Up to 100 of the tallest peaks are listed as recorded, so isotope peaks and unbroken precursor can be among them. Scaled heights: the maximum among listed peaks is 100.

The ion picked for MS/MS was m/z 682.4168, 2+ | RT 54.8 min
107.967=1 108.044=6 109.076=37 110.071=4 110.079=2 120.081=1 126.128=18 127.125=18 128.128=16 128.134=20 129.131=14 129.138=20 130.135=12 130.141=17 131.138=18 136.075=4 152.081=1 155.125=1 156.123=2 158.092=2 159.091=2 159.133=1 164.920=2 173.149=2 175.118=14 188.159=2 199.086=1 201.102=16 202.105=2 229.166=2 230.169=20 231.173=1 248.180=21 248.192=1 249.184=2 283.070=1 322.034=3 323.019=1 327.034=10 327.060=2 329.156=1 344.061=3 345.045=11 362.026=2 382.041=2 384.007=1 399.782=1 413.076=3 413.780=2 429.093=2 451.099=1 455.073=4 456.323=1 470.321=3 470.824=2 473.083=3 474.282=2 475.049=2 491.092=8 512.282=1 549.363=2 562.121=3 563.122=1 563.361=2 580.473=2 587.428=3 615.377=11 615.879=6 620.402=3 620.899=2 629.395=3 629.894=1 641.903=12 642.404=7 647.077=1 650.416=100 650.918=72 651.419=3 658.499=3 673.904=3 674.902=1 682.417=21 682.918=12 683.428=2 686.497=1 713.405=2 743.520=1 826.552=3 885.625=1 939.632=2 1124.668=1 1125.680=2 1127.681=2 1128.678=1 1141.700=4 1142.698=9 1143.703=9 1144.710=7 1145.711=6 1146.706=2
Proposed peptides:
#1 [TMT6plex]-K[TMT6plex]VGM[Oxidation]LWR (good, 90%)
Mods: a TMT 6/10/11-plex tag on the N-terminus, a TMT 6/10/11-plex tag on K1 and oxidation on M4 | Bond coverage: 5 of 6 | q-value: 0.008
Assigned peaks: 126.13 is tag reporter | 127.13 is tag reporter | 128.13 is tag reporter | 128.13 is tag reporter | 129.13 is tag reporter | 129.14 is tag reporter | 130.14 is tag reporter | 130.14 is tag reporter | 131.14 is tag reporter | 158.09 is y(1)-17 | 159.09 is imm(W) | 175.12 is y(1) | 230.17 is intact tag | 231.17 is intact tag+i | 474.28 is y(3) | 587.43 is b(1) | 650.42 is precursor-64^2 | 650.92 is precursor-64^2+i | 651.42 is precursor-64^2+2i | 658.50 is a(2) | 673.90 is precursor-17^2 | 682.42 is precursor^2 | 682.92 is precursor^2+i | 686.50 is b(2) | 713.41 is y(6)-64 | 743.52 is b(3) | 826.55 is b(4)-64

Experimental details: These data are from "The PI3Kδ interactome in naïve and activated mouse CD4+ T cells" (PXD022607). Source organism: Mus musculus. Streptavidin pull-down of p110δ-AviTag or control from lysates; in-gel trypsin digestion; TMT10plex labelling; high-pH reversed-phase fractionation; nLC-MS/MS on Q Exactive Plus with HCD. Sample details: material: CD4+ T cell blasts; extract: streptavidin affinity purification; mixed: p110δ-AviTag vs control pull-down, unstimulated vs TCR-stimulated. Enzyme used for proteolysis: trypsin. The measurements used Q Exactive Plus as the mass spectrometer and HCD for fragmentation.